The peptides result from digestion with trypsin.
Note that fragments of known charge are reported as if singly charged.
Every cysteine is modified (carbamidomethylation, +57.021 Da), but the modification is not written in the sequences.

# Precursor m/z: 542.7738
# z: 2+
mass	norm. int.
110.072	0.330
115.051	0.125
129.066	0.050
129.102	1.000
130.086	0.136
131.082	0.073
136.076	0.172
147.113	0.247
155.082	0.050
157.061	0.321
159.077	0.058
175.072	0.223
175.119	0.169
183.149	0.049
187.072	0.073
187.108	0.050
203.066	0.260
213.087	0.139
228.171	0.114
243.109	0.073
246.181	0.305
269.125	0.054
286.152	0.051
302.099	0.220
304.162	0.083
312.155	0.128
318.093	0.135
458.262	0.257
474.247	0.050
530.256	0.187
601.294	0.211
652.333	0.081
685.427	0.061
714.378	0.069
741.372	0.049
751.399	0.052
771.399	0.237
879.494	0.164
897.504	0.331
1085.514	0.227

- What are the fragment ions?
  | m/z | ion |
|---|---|
| 175.12 | y1 |
| 304.16 | y2 |
| 530.26 | y4 |
| 601.29 | y5 |
| 714.38 | y6 |
| 771.40 | y7 |
| 129.07 | b2 |
| 243.11 | b4 |
| 286.15 | y2-H2O |

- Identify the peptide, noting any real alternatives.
    AGGGAGLAPEER (confidence 0.99)

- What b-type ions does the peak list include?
  b2 and b4.

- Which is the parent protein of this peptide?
  26S proteasome non-ATPase regulatory subunit 13 (LOC118280467, A0A2H1VPB4, Spodoptera frugiperda), residues 192 to 203.

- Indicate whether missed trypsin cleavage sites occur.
  There are none.